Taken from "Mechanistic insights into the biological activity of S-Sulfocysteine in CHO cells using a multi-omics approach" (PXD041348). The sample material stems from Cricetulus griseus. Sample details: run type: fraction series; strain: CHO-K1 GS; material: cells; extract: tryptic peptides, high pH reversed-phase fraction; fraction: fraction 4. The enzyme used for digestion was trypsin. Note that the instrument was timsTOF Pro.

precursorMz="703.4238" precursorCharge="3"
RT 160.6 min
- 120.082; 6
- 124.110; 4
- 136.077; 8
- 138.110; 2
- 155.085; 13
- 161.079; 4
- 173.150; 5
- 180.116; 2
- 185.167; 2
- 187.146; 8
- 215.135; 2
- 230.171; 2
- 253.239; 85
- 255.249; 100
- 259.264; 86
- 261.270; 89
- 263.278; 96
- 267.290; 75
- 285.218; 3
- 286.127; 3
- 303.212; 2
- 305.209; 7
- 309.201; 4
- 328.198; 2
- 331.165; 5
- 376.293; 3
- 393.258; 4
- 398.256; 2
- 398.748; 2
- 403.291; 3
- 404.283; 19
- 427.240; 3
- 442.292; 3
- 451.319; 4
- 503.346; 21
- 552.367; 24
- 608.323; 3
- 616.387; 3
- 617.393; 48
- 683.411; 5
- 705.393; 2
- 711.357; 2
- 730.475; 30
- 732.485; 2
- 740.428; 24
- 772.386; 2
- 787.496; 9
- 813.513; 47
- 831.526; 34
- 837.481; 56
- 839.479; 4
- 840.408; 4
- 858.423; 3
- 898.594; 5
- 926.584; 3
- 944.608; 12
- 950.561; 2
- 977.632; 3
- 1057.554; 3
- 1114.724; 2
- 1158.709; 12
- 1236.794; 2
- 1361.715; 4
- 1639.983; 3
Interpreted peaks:
376.293 → a1+
404.283 → b1+
451.319 → y1+
503.346 → b2+
552.367 → y2+
617.393 → b3+
683.411 → y3+
730.475 → b4+
740.428 → y4+
813.513 → b5-H2O+
831.526 → b5+
837.481 → y5+
944.608 → b6+
950.561 → y6+
1158.709 → b8+
Candidate: (+304.21)-VVNLTLVDLPGMTK(+304.21)
Assignment confidence: secure, 99%
Mods: a TMTpro tag on the N-terminus and a TMTpro tag on K14
Monoisotopic mass: 2107.2572 Da
Precursor error: -3.6 ppm
Explained intensity: 33%
Backbone bonds with an ion: 12 of 13
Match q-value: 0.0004
Neutral mass: 2107.250 Da
Order not shown by the fragments: V7-D8